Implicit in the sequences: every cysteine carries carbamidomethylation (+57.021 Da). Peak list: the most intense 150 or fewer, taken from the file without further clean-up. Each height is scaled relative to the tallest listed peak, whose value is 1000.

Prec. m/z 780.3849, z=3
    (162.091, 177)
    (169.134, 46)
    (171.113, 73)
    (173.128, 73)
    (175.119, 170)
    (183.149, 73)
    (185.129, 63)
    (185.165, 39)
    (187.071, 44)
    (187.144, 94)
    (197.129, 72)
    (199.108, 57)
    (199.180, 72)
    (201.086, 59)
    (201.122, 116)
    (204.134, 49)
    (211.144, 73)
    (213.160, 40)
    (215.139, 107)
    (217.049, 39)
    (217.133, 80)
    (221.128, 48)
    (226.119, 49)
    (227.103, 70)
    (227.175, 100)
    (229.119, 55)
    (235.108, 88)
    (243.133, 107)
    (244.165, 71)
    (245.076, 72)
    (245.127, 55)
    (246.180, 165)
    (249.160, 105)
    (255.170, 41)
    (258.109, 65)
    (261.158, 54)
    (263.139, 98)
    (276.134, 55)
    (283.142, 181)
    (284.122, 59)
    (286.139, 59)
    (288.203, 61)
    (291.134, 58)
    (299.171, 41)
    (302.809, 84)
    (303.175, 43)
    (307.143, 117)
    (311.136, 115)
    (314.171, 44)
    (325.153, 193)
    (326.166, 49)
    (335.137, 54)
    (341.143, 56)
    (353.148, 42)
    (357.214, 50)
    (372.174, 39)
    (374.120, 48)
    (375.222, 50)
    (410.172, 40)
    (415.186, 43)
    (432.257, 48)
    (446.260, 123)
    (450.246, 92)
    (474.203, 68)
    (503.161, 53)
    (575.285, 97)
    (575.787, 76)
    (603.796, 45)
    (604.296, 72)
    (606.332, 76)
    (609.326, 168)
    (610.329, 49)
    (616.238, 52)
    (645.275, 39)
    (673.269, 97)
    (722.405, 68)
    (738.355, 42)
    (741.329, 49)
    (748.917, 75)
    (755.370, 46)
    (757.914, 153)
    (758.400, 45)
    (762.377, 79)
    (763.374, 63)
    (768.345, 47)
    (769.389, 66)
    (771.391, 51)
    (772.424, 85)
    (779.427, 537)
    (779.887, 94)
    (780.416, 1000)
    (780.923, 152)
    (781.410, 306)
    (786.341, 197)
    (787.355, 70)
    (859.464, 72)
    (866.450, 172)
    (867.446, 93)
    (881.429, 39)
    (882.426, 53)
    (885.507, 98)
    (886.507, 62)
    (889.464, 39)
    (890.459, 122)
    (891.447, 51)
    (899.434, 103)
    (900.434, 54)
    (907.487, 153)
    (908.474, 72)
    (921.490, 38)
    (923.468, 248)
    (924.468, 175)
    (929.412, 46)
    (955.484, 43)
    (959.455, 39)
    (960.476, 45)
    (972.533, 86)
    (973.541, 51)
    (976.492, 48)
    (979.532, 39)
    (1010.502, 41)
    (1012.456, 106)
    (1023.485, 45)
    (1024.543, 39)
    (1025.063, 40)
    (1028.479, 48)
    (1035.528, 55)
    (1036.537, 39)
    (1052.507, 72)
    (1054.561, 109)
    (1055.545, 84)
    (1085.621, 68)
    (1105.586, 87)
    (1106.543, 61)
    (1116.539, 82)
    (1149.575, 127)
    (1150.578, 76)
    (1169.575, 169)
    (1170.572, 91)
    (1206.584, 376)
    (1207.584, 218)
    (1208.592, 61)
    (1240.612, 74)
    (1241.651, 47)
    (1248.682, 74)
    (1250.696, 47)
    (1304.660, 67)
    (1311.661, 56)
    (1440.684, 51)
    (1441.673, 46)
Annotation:
mz,ion
171.113,b2
246.180,y2
258.109,internal AAD
286.139,b3
299.171,internal QGL
314.171,internal IEA
357.214,y3-H2O
372.174,internal EEL
374.120,internal DEE
375.222,y3
415.186,b4
446.260,y4
503.161,internal DEEE
609.326,y5
610.329,y5 M+1
645.275,a6
673.269,b6
722.405,y6
768.345,b7-H2O
786.341,b7
881.429,b8-H2O
889.464,y8-H2O
890.459,y8-NH3
899.434,b8
900.434,b8 M+1
907.487,y8
1028.479,b9
1054.561,y9
1169.575,y10
1170.572,y10 M+1
1240.612,y11
1311.661,y12
1440.684,y13
Ranked matches:
1) GIDEEELIEAADFQGLYAEVK: 0.99
Chemical formula: C104H159N23O38
Theoretical neutral mass: 2338.1216 Da
Matched intensity: 20%
Bond coverage: 16 of 20
Protein match: Gasdermin-D (Gsdmd, Q9D8T2)
Taxon: Mus musculus
Order taken from the database: G1-I2, Q14-G15, V20-K21

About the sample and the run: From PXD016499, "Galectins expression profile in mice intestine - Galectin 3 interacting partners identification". The sample is from Mus musculus. Proteolysis was carried out with trypsin. The fragments were produced by HCD.